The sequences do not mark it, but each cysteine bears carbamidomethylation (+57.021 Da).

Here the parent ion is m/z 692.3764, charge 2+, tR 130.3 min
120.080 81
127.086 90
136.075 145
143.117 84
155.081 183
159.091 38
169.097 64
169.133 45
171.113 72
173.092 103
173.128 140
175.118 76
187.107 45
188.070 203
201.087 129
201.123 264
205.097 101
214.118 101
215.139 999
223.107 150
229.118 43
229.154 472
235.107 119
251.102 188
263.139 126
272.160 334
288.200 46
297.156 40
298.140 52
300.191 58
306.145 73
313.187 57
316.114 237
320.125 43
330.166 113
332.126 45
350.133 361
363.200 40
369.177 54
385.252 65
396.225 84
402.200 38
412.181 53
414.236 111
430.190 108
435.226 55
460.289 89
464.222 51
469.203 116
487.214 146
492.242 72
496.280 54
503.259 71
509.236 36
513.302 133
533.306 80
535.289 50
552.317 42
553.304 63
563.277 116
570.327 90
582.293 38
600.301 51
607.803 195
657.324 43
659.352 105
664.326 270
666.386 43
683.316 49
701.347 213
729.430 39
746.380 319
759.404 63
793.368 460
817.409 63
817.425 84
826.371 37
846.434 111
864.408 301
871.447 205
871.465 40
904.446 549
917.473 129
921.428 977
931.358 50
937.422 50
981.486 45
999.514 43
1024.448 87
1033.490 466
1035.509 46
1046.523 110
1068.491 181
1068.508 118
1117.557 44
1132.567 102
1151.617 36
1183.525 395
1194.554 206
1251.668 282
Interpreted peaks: y2+ = 215.139, y3+ = 272.160, y8+ = 701.347, y10+ = 871.447, b2+ = 201.123, b3+ = 300.191, b4+ = 414.236, b5+ = 513.302, b6+ = 570.327, b11+ = 999.514, b4-H2O+ = 396.225, b5-NH3+ = 496.280, b6-H2O+ = 552.317, b6-NH3+ = 553.304, b7-NH3+ = 666.386, b11-H2O+ = 981.486, b13-H2O+ = 1151.617, a2+ = 173.128, VVN internal = 313.187
Suggested sequence: TVVNVGIGGSDLGPV (prob. 99%)
Formula: C60H102N16O21
Precursor mass error: -1.7 ppm
Matched intensity: 22%
Bond coverage: 9 of 14
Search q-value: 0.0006
Source protein: Glucose-6-phosphate isomerase (pgi, A0A857A934)
Location: 150-164
Species: Schaalia odontolytica
Termini: one end was not made by the enzyme

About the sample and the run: The sample is from Schaalia odontolytica. The study asks how association with the ultrasmall epibiont Saccharibacteria (TM7) changes its host bacterium Schaalia odontolytica XH001 and its ability to induce periodontal inflammation. Cell wall proteomes of XH001 cultures with and without the TM7 epibiont (5 biological replicates each) were compared by nanoLC-MS/MS. Conditions of this sample: material: cell wall; medium: brain heart infusion (BHI) broth; time: 24 h growth; extract: mutanolysin-released cell wall proteins. Proteins were subjected to digestion with trypsin. Tandem mass spectra were obtained on Orbitrap Fusion.